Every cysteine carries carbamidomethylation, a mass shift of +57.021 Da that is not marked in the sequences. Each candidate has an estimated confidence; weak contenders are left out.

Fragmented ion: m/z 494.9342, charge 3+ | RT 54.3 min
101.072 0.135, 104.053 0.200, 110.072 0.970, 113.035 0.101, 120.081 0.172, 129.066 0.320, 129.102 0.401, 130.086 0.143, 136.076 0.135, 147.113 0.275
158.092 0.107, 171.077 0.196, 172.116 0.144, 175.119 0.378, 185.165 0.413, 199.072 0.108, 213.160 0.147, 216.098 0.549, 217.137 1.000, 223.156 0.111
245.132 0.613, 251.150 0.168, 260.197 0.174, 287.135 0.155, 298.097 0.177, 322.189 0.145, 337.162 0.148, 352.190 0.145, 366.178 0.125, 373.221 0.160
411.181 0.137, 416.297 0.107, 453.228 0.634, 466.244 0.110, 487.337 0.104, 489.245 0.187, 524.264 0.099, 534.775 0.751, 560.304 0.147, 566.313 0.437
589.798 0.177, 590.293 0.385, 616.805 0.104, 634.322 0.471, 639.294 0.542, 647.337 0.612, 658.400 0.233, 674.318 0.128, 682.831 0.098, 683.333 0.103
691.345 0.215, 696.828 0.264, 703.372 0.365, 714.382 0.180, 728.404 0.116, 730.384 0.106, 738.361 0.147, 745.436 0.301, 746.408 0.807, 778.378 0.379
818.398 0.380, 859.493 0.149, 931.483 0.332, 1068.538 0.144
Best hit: HCILDVSGNAIKR [0.99]
Formula: C62H107N21O19S
Intensity explained: 20%
Bonds covered: 9 of 12
Measured neutral mass: 1481.781 Da
Residues whose order the peaks leave open: H1-C2, G8-N9, I11-K12
Peak assignments: 110.07 -> imm H; 158.09 -> y1-NH3; 175.12 -> y1; 298.10 -> b2; 373.22 -> y7²⁺; 411.18 -> b3; 416.30 -> y3; 487.34 -> y4; 524.26 -> b4; 639.29 -> b5; 658.40 -> y6; 728.40 -> y7-NH3; 738.36 -> b6; 745.44 -> y7
Probable second peptide in the scan: TNAQHLDHIMFR (3+, m/z 494.92): 216.10 -> b2; 287.14 -> b3; 322.19 -> y2; 453.23 -> y3; 566.31 -> y4; 703.37 -> y5; 818.40 -> y6; 931.48 -> y7; 1068.54 -> y8

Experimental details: Taxon: Mus musculus. Recorded for this sample: genotype: wild type; health: healthy. Protein digestion was performed with trypsin. Which instrument and fragmentation? Q Exactive HF-X and HCD.